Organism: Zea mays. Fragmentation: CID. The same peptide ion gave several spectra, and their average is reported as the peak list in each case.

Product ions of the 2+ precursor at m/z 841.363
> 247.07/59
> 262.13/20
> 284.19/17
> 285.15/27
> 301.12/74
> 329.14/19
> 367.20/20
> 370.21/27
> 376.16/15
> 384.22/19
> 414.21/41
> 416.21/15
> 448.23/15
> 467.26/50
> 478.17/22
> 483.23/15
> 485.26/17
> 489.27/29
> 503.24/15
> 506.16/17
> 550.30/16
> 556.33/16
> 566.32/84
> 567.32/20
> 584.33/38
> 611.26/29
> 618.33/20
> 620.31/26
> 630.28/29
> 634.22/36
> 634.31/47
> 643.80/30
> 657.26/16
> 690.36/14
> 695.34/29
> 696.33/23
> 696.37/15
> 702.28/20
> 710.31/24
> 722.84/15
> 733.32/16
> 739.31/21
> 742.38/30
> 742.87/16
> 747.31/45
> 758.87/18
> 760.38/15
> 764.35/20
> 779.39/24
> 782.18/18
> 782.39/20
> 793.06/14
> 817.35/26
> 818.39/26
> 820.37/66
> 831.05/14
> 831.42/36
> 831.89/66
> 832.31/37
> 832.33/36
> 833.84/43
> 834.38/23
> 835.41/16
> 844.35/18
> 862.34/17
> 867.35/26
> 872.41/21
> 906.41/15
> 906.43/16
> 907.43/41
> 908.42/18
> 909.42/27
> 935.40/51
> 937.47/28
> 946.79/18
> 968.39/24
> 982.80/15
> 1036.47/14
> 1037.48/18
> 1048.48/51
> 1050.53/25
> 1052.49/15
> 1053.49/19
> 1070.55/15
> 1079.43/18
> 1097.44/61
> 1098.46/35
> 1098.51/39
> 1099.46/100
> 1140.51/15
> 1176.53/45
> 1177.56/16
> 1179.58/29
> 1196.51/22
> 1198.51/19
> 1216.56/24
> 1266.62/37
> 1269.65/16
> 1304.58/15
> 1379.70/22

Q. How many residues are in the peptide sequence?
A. It contains 14 residues.

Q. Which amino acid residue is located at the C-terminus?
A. Lysine (K)

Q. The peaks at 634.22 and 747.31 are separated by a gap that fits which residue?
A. A residue mass of 113.08, that of leucine or isoleucine (L/I), matches the observed gap of 113.09.

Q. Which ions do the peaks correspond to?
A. y2 +DK at 262.13, y4 +SV at 448.23, y5 +W at 634.31, y7 +GE at 820.37, y8 +D at 935.40, y9 +L at 1048.48, y10 +Q at 1176.53, y11 +Q at 1304.58, b2 +MD at 247.07, b4 +MQ at 506.16, b5 +Q at 634.22, b6 +L at 747.31, b7 +D at 862.34, y11-18^2+ at 643.80, a4 at 478.17, prec-18^2+ at 832.33, internal QQL at 370.21

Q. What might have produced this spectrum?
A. MDMQQLDGEWSVDK [0.99]

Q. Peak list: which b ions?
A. b2, b4, b5, b6 and b7.

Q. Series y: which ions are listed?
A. y2, y4, y5, y7, y8, y9, y10 and y11.

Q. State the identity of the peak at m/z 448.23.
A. m/z 448.23 is due to y4, that is, the last 4 residues (SVDK), charge 1+.